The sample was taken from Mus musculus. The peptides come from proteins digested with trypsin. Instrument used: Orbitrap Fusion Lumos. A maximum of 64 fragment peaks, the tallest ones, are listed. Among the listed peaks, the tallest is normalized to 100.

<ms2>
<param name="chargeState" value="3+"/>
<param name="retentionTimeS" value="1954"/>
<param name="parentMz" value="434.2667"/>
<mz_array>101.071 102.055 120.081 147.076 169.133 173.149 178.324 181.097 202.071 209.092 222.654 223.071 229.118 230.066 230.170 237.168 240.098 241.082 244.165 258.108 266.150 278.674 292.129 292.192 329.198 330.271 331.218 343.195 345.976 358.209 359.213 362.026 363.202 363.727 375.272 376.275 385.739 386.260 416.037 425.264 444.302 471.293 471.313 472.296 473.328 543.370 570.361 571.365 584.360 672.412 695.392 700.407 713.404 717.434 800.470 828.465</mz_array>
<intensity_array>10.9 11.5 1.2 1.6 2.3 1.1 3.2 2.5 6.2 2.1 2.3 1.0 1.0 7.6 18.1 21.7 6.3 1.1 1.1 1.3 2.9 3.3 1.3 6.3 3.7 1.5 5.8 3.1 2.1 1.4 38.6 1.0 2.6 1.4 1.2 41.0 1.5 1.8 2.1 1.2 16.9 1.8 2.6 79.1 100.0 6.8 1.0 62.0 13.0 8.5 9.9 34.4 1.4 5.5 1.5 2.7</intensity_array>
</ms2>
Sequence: [TMT6plex]-EIVEQPK[TMT6plex], probability 98%
Mods: a TMT 6/10/11-plex tag on the N-terminus and a TMT 6/10/11-plex tag on K7 | Chemical formula: C53[13C]8H103N11[15N]2O17 | Theoretical neutral mass: 1299.7804 Da | Error: -1.6 ppm | Share of listed intensity explained: 84% | Cleavages seen: 6 of 6 | Protein: Myosin-binding protein C, fast-type (Mybpc2, Q5XKE0) | Protein positions: 828-834
Labelled peaks: [(101.071, "immonium Q"), (102.055, "immonium E"), (229.118, "int VE"), (230.170, "whole tag"), (237.168, "y2 2+"), (240.098, "int EQ-H2O"), (258.108, "int EQ"), (331.218, "a1"), (359.213, "b1"), (376.275, "y1"), (444.302, "a2"), (472.296, "b2"), (473.328, "y2"), (543.370, "a3"), (571.365, "b3"), (584.360, "y3-NH3"), (672.412, "a4"), (700.407, "b4"), (713.404, "y4-NH3"), (800.470, "a5"), (828.465, "b5")]